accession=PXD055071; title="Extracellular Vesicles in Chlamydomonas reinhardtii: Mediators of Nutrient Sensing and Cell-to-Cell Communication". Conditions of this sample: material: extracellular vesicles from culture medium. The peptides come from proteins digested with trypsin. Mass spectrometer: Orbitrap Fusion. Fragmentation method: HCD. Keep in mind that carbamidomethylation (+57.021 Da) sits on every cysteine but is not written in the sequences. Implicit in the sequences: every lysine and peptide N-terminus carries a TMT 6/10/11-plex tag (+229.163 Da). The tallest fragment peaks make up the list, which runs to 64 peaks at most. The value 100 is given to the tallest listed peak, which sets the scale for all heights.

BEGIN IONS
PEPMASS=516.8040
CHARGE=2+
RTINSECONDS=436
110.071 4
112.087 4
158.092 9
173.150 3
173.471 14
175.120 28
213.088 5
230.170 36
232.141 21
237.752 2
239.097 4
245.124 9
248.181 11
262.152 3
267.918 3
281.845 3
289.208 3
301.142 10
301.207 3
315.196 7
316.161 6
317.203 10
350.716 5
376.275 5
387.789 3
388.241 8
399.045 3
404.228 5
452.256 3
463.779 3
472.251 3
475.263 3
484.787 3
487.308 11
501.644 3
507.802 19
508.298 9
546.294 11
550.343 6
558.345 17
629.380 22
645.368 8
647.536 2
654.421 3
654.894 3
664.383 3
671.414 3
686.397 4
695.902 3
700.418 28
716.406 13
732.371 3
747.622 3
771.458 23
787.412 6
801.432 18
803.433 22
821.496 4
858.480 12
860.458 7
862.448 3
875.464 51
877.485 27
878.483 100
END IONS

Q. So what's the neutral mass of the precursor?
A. 1031.593 Da, obtained as 2 × (m/z − 1.00728).

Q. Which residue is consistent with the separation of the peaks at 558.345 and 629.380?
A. Measured gap 71.035 versus residue mass 71.037: a match to alanine (A).

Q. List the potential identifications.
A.
  SAVAAAASR (0.99)

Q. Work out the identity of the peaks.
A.
112.09: immonium R-NH3
158.09: y1-NH3
175.12: y1
230.17: cleaved tag
245.12: y2-NH3
262.15: y2
289.21: a1
316.16: y3-NH3
317.20: b1
388.24: b2
404.23: y4
475.26: y5
487.31: b3
507.80: parent-H2O^2
508.30: parent-NH3^2
546.29: y6
558.35: b4
629.38: b5
645.37: y7
700.42: b6
716.41: y8
771.46: b7
858.48: b8